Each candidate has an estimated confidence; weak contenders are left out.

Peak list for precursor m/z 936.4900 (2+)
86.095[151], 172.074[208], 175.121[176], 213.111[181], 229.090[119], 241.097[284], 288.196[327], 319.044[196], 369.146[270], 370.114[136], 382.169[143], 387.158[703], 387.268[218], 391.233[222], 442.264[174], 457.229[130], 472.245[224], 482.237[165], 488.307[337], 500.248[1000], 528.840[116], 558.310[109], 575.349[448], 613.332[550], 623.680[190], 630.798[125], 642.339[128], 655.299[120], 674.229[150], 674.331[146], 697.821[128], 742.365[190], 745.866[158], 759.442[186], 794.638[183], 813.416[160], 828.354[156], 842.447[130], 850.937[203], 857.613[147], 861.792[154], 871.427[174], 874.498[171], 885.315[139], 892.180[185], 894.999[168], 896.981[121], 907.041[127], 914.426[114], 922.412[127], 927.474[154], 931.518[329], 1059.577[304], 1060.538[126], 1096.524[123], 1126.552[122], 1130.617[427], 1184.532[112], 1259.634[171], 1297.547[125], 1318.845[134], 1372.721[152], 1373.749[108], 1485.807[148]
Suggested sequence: [Carbamyl]-QSQILEAQGDAISTVLR, 0.90
Formula: C78H134N24O29
Theoretical neutral mass: 1870.9749 Da
Bonds covered: 12 of 16
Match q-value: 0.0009
From protein: Phosphoesterase (hflC, I3R2N0)
Residues: 228-244
Residues the ladder does not order: S2-Q3, D10-A11, S13-T14, V15-L16
What each peak is:
m/z 175.121: y1 +R
m/z 387.268: y3 +VL
m/z 575.349: y5 +ST
m/z 874.498: y8 +DAI
m/z 931.518: y9 +G
m/z 1059.577: y10 +Q
m/z 1130.617: y11 +A
m/z 1259.634: y12 +E
m/z 1372.721: y13 +L
m/z 1485.807: y14 +I
m/z 172.074: b1 +[Carbamyl]-Q
m/z 387.158: b3 +SQ
m/z 500.248: b4 +I
m/z 613.332: b5 +L
m/z 742.365: b6 +E
m/z 813.416: b7 +A
m/z 1184.532: b11
m/z 842.447: y16-NH3²⁺
m/z 241.097: b2-H2O
m/z 369.146: b3-H2O
m/z 482.237: b4-H2O
m/z 927.474: parent-H2O²⁺
m/z 442.264: int SQIL
m/z 86.095: Imm-L/I

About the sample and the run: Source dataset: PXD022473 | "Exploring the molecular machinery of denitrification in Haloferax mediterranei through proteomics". Sample source (organism): Haloferax mediterranei ATCC 33500. Membrane pellet solubilised with Triton X-100, enriched by DEAE-Sepharose then Q-Sepharose; TCA precipitation, reduction, alkylation, trypsin in-solution digestion, C18 desalting; Agilent 1290 LC with AdvanceBio peptide mapping column, 6550 QTOF, positive ESI, Auto MS/MS top 20. Experimental condition: strain: R-4 (ATCC 33500); material: membrane fraction (detergent micelles); genotype: wild type; treatment: anaerobic with 50 mM nitrate (denitrifying); time: 6 days anaerobic incubation; medium: 20% salt water with 0.5% yeast extract; extract: Triton X-100 solubilised membrane proteins; method: reversed-phase peptide LC, positive ESI QTOF, Auto MS/MS. Protein cleavage by trypsin. Fragmentation: CID.